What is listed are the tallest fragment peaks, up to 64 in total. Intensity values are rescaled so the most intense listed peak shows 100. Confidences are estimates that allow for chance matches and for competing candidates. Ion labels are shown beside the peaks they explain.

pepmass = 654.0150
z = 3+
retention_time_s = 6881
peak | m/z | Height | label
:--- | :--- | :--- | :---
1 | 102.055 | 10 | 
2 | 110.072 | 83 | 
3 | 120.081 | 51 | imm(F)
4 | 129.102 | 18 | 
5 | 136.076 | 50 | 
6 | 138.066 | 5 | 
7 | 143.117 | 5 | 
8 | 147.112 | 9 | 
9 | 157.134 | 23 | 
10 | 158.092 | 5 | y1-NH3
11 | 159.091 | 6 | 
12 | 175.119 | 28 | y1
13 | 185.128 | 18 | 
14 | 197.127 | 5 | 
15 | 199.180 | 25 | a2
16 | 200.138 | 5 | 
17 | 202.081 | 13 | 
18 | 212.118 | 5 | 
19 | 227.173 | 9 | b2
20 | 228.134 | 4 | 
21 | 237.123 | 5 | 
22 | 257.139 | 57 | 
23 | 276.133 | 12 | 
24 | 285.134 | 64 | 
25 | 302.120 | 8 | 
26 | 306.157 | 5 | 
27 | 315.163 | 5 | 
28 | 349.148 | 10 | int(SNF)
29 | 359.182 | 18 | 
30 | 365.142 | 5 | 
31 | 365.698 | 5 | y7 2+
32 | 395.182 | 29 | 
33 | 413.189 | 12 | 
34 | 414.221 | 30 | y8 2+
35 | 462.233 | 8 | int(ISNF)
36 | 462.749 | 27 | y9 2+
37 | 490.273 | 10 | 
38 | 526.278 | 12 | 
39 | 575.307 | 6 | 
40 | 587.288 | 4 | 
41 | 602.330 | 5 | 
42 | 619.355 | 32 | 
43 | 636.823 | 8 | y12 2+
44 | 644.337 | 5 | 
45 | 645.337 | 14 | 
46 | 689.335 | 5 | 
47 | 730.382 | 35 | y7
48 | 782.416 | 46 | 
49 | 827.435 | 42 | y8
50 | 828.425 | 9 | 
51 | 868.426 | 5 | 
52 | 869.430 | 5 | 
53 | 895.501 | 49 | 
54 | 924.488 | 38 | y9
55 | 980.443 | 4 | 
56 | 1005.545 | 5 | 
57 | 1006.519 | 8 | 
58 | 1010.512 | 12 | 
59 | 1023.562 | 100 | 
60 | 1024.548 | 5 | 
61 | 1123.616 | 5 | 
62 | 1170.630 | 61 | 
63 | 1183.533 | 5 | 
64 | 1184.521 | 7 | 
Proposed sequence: LISNFLFSNPPPAQTSAR (prob. 90%)
Formula: C89H138N24O26
Calculated mass: 1959.0214 Da
Share of listed intensity explained: 26%
From protein: UBX domain-containing protein 4 (Ubxn4, Q8VCH8)
Position in protein: 426-443
Species: Mus musculus
Neutral mass: 1959.023 Da
Residues the ladder does not order: S3-L6, F7-N9, P12-A17
Probable co-eluting peptide: HFQIYPFSLR (2+), giving b2 285.13, b4 526.28, y5 619.36, b5 689.34, y6 782.42, y7 895.50, y8 1023.56, y9 1170.63

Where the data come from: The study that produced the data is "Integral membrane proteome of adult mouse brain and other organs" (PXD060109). Species: Mus musculus. Sample conditions: genotype: wild type; material: intestine; extract: integral membrane fraction (carbonate-extracted); time: adult. Proteins were proteolysed with trypsin.